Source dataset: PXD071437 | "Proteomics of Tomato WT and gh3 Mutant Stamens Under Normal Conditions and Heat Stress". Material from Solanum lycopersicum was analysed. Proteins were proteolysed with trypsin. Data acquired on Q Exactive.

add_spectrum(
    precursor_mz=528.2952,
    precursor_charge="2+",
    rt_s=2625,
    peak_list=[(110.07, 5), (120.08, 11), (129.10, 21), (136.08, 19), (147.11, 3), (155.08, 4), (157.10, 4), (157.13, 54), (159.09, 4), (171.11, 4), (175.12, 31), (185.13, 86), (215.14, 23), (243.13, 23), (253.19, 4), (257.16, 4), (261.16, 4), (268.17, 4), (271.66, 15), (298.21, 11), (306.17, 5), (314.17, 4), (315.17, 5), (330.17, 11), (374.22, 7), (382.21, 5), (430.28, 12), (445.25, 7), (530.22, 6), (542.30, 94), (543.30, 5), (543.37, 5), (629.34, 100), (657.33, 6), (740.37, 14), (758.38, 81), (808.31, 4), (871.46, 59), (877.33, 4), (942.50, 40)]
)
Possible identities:
- IALESPAGAAR (prob. 0.99)
PTMs: none | Error: -1.2 ppm | Matched intensity: 83% | From protein: ATP-dependent Clp protease proteolytic subunit (LOC101261350, A0A3Q7HVD5) | Protein positions: 200-210 | Taxon: Solanum lycopersicum | Observed mass: 1054.576 Da
Peak assignments:
| m/z | ion |
|---|---|
| 157.13 | a2 |
| 175.12 | y1 |
| 185.13 | b2 |
| 215.14 | internal LE-CO |
| 243.13 | internal LE |
| 271.66 | y6(2+) |
| 298.21 | b3 |
| 306.17 | y7-H2O(2+) |
| 314.17 | internal ALE |
| 315.17 | y7(2+) |
| 330.17 | internal LES |
| 374.22 | y4 |
| 445.25 | y5 |
| 542.30 | y6 |
| 629.34 | y7 |
| 740.37 | y8-H2O |
| 758.38 | y8 |
| 871.46 | y9 |
| 942.50 | y10 |